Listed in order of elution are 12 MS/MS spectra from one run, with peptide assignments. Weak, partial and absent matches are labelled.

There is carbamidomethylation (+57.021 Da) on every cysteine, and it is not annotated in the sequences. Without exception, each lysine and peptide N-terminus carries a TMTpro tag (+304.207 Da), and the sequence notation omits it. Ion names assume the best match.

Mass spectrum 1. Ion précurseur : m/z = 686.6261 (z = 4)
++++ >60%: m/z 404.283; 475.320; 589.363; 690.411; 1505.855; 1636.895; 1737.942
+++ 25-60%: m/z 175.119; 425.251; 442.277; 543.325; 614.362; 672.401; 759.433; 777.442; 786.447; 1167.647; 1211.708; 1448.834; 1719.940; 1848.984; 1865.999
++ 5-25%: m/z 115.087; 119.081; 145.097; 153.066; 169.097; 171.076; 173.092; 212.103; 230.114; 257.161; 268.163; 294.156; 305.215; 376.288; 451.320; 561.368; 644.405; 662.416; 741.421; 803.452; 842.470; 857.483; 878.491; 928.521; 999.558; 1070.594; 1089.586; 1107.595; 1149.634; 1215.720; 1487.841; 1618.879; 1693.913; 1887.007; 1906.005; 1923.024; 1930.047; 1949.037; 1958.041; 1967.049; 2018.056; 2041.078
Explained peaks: 175.119 [y1], 442.277 [y4], 543.325 [y5], 614.362 [y6], 786.447 [y8], 857.483 [y9], 928.521 [y10], 999.558 [y11], 1070.594 [y12], 1167.647 [y13], 1448.834 [y15], 1505.855 [y16], 1636.895 [y17], 1737.942 [y18], 1865.999 [y19], 1967.049 [y20], 404.283 [b1], 475.320 [b2], 589.363 [b3], 690.411 [b4], 777.442 [b5], 878.491 [b6], 1107.595 [b8], 1887.007 [b16], 1958.041 [b17], 257.161 [y2-NH3], 425.251 [y4-NH3], 1149.634 [y13-H2O], 1487.841 [y16-H2O], 1618.879 [y17-H2O], 1719.940 [y18-H2O], 1848.984 [y19-NH3], 1949.037 [y20-H2O], 672.401 [b4-H2O], 759.433 [b5-H2O], 1089.586 [b8-H2O], 2041.078 [b18-H2O], 376.288 [a1], 561.368 [a3], 662.416 [a4], 1930.047 [a17], 145.097 [int(AT-CO)], 169.097 [int(PA)], 173.092 [int(AT)], 212.103 [int(TQ-H2O)], 230.114 [int(TQ)], 268.163 [int(PAV)], 305.215 [whole tag]
Potential peptides:
1) VANTSTQTMGPR[+28.0313]PAAAATAATPAVR (prob. 0.85)

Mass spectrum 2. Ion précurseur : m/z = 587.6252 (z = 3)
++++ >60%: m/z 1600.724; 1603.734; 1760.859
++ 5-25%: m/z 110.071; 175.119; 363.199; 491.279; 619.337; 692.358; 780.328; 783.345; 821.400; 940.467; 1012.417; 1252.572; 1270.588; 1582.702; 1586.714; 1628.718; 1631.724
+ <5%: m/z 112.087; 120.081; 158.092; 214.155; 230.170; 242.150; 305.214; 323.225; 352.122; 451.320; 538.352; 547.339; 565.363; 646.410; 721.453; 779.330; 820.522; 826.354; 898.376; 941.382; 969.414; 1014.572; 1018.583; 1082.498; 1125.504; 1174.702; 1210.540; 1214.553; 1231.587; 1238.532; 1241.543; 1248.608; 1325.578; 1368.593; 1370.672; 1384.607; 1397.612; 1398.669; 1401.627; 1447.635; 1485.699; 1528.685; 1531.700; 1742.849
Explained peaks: 175.119 [y1], 363.199 [y3], 692.358 [y6], 821.400 [y7], 1270.588 [y11], 491.279 [b2], 619.337 [b3], 940.467 [b6], 1398.669 [b10], 1485.699 [b11], 158.092 [y1-NH3], 941.382 [y8-NH3], 1012.417 [y9-NH3], 1125.504 [y10-NH3], 1252.572 [y11-H2O], 1368.593 [y12-NH3], 1370.672 [a10], 1760.859 [parent], 112.087 [imm(R-NH3)], 305.214 [whole tag]
Potential peptides:
1) ADQLADESLESTR + a sodium ion in place of a proton (+21.982 Da) (site open) (prob. 0.90)

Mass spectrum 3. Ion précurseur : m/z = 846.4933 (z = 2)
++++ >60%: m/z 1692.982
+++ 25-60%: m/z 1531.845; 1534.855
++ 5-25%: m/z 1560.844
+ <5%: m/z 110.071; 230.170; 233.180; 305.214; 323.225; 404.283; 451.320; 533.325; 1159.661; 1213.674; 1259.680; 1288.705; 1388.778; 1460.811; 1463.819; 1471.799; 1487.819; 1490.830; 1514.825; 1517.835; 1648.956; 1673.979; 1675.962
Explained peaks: none
Potential peptides: unidentified

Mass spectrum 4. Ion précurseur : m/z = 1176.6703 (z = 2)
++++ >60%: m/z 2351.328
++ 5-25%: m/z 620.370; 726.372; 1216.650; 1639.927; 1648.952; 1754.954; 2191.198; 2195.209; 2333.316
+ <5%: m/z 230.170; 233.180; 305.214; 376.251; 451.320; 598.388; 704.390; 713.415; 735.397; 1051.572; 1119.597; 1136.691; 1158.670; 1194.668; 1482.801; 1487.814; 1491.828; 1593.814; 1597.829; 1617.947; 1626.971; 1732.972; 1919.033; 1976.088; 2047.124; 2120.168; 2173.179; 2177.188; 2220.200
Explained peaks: 451.320 [y1], 598.388 [y2], 713.415 [y3], 1119.597 [y7], 1216.650 [y8], 1648.952 [y9], 376.251 [b1], 704.390 [b4], 1136.691 [b5], 1639.927 [b10], 1754.954 [b11], 305.214 [whole tag]
Potential peptides:
1) ANVDKPGLVDDFK with a sodium ion in place of a proton (+21.982 Da); the site is not settled (prob. 0.90)

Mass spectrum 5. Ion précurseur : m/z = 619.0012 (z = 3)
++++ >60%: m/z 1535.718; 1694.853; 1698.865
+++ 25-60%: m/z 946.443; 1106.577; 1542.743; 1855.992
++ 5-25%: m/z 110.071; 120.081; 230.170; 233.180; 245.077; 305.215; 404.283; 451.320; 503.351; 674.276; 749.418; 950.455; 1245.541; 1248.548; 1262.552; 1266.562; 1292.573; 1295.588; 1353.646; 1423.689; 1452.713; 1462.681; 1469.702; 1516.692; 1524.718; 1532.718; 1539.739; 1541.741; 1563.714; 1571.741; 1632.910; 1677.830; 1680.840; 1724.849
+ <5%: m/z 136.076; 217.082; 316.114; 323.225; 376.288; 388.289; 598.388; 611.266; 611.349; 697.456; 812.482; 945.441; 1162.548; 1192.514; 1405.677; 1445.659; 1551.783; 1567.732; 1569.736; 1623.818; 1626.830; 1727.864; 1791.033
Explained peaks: none
Potential peptides: no reliable match

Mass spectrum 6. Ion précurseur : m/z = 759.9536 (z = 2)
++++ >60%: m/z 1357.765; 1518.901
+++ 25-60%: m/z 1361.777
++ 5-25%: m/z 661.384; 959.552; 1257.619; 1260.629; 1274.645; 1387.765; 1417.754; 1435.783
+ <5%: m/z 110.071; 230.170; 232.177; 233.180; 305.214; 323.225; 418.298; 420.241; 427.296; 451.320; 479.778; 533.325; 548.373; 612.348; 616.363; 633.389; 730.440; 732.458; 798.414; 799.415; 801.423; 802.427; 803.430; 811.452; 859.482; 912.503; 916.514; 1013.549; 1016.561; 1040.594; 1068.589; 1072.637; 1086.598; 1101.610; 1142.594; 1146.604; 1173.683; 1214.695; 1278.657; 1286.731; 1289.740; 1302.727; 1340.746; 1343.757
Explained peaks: 451.320 [y1], 859.482 [y5], 1101.610 [y7], 418.298 [b1], 811.452 [b4], 1068.589 [b7], 1040.594 [a7], 1518.901 [parent], 305.214 [whole tag]
Potential peptides:
1) ILEESGLK plus a sodium ion in place of a proton (+21.982 Da), site not determined (prob. 0.40)

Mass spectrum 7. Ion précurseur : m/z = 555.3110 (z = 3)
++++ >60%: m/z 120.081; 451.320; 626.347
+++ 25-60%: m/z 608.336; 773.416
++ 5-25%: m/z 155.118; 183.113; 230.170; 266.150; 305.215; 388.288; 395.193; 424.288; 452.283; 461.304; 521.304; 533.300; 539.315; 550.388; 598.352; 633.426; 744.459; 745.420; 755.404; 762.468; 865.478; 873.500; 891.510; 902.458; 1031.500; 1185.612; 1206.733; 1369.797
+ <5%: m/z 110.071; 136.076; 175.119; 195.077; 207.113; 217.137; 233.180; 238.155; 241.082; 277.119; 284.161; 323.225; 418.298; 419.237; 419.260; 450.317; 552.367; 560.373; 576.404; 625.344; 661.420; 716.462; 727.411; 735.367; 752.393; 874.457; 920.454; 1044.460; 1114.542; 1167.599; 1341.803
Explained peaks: 451.320 [y1], 550.388 [y2], 633.426 [y3], 762.468 [y4], 891.510 [y5], 452.283 [b1], 539.315 [b2], 626.347 [b3], 773.416 [b4], 902.458 [b5], 1031.500 [b6], 1114.542 [b7], 744.459 [y4-H2O], 873.500 [y5-H2O], 521.304 [b2-H2O], 608.336 [b3-H2O], 755.404 [b4-H2O], 424.288 [a1], 598.352 [a3], 745.420 [a4], 874.457 [a5], 155.118 [int(T[-18.0106]V-CO)], 183.113 [int(T[-18.0106]V)], 277.119 [int(FE)], 120.081 [imm(F)], 305.215 [whole tag]
Potential peptides:
1) FSSFEET[-18.0106]VK (prob. 0.90)

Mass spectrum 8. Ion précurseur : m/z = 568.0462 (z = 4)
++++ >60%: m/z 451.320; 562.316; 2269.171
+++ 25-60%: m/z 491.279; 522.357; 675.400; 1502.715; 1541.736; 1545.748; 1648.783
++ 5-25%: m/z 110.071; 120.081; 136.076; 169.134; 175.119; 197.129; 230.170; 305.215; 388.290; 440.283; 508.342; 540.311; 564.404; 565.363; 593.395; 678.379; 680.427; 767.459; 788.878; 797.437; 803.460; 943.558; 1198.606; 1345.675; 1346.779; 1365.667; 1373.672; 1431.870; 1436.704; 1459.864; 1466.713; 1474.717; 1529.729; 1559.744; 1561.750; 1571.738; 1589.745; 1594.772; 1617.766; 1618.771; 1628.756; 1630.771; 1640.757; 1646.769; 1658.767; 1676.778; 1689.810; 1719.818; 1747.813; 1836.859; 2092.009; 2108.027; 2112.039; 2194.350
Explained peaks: 451.320 [y1], 522.357 [y2], 593.395 [y3], 680.427 [y4], 767.459 [y5], 1466.713 [y12], 1594.772 [y13], 491.279 [b2], 562.316 [b3], 675.400 [b4], 803.460 [b5], 1502.715 [b12], 1589.745 [b13], 1676.778 [b14], 1747.813 [b15], 788.878 [y13-H2O²⁺], 1571.738 [b13-H2O], 1658.767 [b14-H2O], 1474.717 [a12], 1561.750 [a13], 1648.783 [a14], 1719.818 [a15], 2269.171 [parent], 120.081 [imm(F)], 305.215 [whole tag]
Potential peptides:
1) ADALQAGASVFESSAAK + a calcium ion in place of two protons (+37.947 Da) (site open) (prob. 0.90)

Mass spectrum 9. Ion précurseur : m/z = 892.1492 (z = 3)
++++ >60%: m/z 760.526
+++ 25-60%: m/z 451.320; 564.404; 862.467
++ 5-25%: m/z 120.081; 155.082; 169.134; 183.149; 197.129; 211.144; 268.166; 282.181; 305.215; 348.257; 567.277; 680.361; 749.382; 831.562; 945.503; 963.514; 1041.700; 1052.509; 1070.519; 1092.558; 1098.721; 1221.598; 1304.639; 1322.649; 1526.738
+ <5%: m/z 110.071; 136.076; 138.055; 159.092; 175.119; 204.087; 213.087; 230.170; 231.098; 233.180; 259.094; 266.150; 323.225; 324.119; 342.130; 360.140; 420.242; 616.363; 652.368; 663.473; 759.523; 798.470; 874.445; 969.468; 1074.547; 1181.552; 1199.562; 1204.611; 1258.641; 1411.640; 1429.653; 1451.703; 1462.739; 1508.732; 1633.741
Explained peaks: 451.320 [y1], 564.404 [y2], 663.473 [y3], 760.526 [y4], 831.562 [y5], 1041.700 [y7], 1098.721 [y8], 420.242 [b1], 969.468 [b5], 1070.519 [b6], 1199.562 [b7], 1429.653 [b9], 1633.741 [b11], 1052.509 [b6-H2O], 1181.552 [b7-H2O], 1411.640 [b9-H2O], 155.082 [int(GP)], 169.134 [int(PV-CO)], 183.149 [int(PL-CO)], 197.129 [int(PV)], 211.144 [int(PL)], 213.087 [int(TE-H2O)], 231.098 [int(TE)], 259.094 [int(EE)], 268.166 [int(GPL)], 282.181 [int(PLA)], 342.130 [int(TEE-H2O)], 360.140 [int(TEE)], 120.081 [imm(F)], 305.215 [whole tag]
Potential peptides:
1) DM[+31.9898]LCITEETFGPLAPVIK (prob. 0.90)

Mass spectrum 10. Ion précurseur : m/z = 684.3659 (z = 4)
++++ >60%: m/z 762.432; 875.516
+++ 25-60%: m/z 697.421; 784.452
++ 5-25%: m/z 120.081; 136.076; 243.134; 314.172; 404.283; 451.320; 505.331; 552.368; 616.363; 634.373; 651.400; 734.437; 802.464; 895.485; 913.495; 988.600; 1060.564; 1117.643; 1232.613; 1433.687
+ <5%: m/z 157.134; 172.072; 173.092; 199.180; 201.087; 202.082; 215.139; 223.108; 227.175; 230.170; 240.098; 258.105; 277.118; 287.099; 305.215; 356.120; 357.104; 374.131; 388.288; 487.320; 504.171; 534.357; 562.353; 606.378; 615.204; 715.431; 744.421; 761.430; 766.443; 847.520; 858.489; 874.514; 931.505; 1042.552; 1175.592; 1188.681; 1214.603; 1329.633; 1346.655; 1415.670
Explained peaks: none
Potential peptides: no peptide assigned

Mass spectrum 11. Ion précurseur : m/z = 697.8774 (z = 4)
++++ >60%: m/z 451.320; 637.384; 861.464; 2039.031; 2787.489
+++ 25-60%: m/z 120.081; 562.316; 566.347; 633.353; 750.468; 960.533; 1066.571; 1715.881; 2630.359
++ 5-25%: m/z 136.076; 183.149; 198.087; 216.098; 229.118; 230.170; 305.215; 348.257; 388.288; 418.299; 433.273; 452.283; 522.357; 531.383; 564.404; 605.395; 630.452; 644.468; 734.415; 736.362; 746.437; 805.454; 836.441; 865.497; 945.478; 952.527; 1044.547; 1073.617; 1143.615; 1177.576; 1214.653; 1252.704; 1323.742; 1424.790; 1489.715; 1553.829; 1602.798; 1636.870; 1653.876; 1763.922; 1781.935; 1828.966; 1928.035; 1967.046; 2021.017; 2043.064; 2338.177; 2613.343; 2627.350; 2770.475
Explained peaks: none
Potential peptides: no reliable match

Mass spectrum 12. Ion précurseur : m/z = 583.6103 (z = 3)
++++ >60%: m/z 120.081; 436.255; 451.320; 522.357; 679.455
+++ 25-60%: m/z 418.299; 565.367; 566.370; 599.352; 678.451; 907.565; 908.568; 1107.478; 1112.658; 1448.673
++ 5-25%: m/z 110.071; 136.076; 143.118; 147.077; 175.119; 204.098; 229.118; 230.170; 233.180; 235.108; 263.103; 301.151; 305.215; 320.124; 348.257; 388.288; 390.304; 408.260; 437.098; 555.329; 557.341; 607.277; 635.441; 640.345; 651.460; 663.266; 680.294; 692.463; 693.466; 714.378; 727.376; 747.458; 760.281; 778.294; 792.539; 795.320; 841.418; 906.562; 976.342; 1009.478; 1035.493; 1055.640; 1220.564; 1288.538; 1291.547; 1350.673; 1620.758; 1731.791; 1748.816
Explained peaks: 147.077 [y1], 204.098 [y2], 301.151 [y3], 680.294 [y6], 795.320 [y7], 436.255 [b1], 640.345 [b3], 727.376 [b4], 841.418 [b5], 1448.673 [b10], 437.098 [y4-NH3], 663.266 [y6-NH3], 778.294 [y7-NH3], 408.260 [a1], 555.329 [a2], 1748.816 [parent], 120.081 [imm(F)], 305.215 [whole tag]
Potential peptides:
1) MFGSNLDLLDPGQ with a calcium ion in place of two protons (+37.947 Da); the site is not settled (prob. 0.90)

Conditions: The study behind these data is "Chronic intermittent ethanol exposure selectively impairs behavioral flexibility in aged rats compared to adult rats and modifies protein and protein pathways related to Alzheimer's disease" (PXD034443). In terms of species, the sample is from Rattus norvegicus. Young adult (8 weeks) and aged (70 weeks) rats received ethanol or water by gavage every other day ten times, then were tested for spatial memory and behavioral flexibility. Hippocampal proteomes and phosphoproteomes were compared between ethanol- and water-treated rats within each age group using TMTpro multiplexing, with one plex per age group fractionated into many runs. Conditions of this sample: material: hippocampus; time: aged (70 weeks old at start); tmt mix: ethanol gavage and water gavage rats; fraction: 4. Protease for the digest: trypsin. Data acquired on Q Exactive HF.